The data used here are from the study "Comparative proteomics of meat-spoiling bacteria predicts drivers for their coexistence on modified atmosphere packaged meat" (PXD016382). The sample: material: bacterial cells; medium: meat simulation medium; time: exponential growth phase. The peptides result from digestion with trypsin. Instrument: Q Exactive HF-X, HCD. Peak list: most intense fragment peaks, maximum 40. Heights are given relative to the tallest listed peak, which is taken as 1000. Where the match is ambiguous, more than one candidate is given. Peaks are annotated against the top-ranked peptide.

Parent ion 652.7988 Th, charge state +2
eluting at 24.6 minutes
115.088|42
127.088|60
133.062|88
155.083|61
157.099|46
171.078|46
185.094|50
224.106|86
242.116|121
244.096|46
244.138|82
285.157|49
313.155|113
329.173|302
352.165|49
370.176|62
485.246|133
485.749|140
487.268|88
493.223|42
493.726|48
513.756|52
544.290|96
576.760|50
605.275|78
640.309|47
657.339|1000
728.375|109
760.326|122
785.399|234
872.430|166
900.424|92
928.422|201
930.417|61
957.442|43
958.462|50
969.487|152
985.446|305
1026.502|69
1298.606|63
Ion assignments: 133.062 = y_1; 785.399 = b_6; 244.096 = y_2-H2O
Best hit: KHYLNEEEEN, 0.60
Observed mass: 1303.583 Da